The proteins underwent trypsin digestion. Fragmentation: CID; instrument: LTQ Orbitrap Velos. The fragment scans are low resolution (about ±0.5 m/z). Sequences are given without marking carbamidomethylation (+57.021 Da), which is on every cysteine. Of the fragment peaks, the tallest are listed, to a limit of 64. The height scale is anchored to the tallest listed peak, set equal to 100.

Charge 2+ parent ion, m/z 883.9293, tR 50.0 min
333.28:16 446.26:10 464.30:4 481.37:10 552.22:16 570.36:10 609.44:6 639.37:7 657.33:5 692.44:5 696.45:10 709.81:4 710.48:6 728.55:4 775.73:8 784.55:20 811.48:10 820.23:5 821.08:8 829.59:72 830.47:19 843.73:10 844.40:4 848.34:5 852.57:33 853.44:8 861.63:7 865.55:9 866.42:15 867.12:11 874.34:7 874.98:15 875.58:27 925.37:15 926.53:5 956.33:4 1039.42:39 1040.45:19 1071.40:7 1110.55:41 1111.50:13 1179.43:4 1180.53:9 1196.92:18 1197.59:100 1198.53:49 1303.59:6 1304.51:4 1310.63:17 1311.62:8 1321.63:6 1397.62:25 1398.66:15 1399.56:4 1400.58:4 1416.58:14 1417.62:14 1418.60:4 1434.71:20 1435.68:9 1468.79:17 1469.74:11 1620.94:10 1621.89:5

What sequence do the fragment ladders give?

The neutral mass of the precursor (m/z 883.9293, 2+) is 1765.844 Da.

y series, C-terminal residue first, counted from water plus a proton (19.018):
y? 333.28: +314.26 = maybe K/Q + W; order not shown
y? 446.26: +112.98 = L/I
y? 609.44: +163.18 = Y
y? 696.45: +87.01 = S
y? 811.48: +115.03 = D
y? 925.37: +113.89 = N
y? 1039.42: +114.05 = N
y? 1110.55: +71.13 = A
y? 1197.59: +87.04 = S
y? 1310.63: +113.04 = L/I
y? 1397.62: +86.99 = S
y? 1468.79: +71.17 = A
Final y -> MH+: 298.06 = an unread stretch

b ladder (N-terminus first), start = proton (1.007):
b? 570.36: +569.35 = an unread stretch
b? 657.33: +86.97 = S
b? 728.55: +71.22 = A
b? 956.33: +227.78 = maybe D + L/I, or E + V, or M + P, or N + N; order not shown
b? 1071.40: +115.07 = D
b? 1321.63: +250.23 = maybe H + L/I, or S + Y; order not shown
b? 1434.71: +113.08 = L/I
b? 1620.94: +186.23 = maybe W, or A + D, or E + G, or S + V; order not shown
Subtract the last b ion from the whole peptide (MH+, less water): 127.90 = K/Q

Combined: <298.06>ASLSANNDSYL<186.23>(K/Q). These steps give only the mass of each gap. Each L may be isoleucine.

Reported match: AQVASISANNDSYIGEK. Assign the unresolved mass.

298.06 = AQV (calculated 298.164)
186.23 = GE (calculated 186.064)
Peptide mass: 1765.848 Da (calculated).

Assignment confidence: 99%
Explained peaks: 333.28 y3+, 446.26 y4+, 552.22 b6-H2O+, 570.36 b6+, 609.44 y5+, 639.37 b7-H2O+, 657.33 b7+, 696.45 y6+, 710.48 b8-H2O+, 728.55 b8+, 784.55 y15++, 811.48 y7+, 848.34 y16++, 874.98 precursor-H2O++, 925.37 y8+, 926.53 y8+ isotope, 956.33 b10+, 1039.42 y9+, 1040.45 y9+ isotope, 1071.40 b11+, 1110.55 y10+, 1111.50 y10+ isotope, 1179.43 y11-H2O+, 1180.53 y11-NH3+, 1197.59 y11+, 1198.53 y11+ isotope, 1303.59 b13-H2O+, 1310.63 y12+, 1311.62 y12+ isotope, 1321.63 b13+, 1397.62 y13+, 1398.66 y13+ isotope, 1416.58 b14-H2O+, 1417.62 b14-NH3+, 1418.60 b14-NH3+ isotope, 1434.71 b14+, 1435.68 b14+ isotope, 1468.79 y14+, 1469.74 y14+ isotope, 1620.94 b16+, 1621.89 b16+ isotope